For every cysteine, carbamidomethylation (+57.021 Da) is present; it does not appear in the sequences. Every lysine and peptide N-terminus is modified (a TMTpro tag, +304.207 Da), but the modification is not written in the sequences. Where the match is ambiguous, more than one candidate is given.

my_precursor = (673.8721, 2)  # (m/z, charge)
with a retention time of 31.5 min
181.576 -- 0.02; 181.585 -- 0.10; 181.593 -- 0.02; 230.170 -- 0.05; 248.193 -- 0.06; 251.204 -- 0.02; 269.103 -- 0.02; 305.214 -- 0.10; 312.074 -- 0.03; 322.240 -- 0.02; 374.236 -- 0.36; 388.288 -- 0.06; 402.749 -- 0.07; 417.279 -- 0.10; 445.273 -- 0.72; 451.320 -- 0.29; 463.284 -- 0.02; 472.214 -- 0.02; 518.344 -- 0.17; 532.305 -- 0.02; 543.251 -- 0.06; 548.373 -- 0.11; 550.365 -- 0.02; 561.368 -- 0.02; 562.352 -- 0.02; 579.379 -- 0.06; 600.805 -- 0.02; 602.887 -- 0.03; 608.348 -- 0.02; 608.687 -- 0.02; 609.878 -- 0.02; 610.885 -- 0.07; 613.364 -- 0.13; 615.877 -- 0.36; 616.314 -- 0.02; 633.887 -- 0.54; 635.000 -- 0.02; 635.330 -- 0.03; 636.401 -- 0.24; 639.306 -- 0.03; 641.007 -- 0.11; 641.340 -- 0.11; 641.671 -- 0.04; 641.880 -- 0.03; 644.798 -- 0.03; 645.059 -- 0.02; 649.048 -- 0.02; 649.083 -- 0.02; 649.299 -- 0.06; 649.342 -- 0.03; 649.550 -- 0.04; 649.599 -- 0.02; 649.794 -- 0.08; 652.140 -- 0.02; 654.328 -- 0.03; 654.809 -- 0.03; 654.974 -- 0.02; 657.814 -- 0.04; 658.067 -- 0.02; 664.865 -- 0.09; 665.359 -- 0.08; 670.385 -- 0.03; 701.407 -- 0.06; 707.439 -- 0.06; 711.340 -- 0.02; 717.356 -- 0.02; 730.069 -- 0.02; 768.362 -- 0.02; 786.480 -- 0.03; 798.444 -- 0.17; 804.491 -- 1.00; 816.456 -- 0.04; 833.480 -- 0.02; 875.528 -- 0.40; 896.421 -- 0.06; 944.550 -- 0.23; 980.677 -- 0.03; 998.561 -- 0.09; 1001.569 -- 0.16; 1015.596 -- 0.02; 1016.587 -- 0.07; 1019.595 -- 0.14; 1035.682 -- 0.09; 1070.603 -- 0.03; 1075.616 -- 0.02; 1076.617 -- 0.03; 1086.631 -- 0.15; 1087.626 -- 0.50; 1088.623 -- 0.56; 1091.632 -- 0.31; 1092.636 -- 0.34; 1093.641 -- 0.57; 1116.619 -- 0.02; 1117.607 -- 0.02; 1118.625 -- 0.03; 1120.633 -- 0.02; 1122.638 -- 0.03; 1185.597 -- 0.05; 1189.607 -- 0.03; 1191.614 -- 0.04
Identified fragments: [(451.320, "y1+ +K"), (579.379, "y2+ +Q"), (636.401, "y3+ +G"), (707.439, "y4+ +A"), (804.491, "y5+ +P"), (402.749, "y5++"), (875.528, "y6+ +A"), (472.214, "b1+ +S[+79.9663]"), (543.251, "b2+ +A"), (711.340, "b4+ +PA"), (768.362, "b5+ +G"), (896.421, "b6+ +Q"), (561.368, "y2-H2O+"), (562.352, "y2-NH3+"), (445.273, "b2-H3PO4+"), (613.364, "b4-H3PO4+"), (670.385, "b5-H3PO4+"), (798.444, "b6-H3PO4+"), (664.865, "precursor-H2O++"), (665.359, "precursor-NH3++"), (305.214, "intact tag")]
Leading candidate: S[+79.9663]APAGQK - 99%
Mods: phosphorylation on S1 | Error: +3.3 ppm | Share of listed intensity explained: 35% | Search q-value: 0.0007 | Measured neutral mass: 1345.730 Da | Order not fixed by the main ion series: none

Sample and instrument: The specimen is from Plasmodium falciparum 3D7. Recorded for this sample: strain: 3D7; material: schizonts; treatment: compound 2 for 2 h then washout for 15 min; extract: phosphopeptides (SMOAC TiO2 and Fe-NTA), high pH reversed-phase fraction; tmt mix: PKG-GFP control, pkg T695A and pkg T695E lines (rapamycin treated), 3 biological x 2 technical replicates; fraction: 4. Peptides were generated by digestion with trypsin. Tandem mass spectra were obtained on Orbitrap Eclipse by means of CID fragmentation.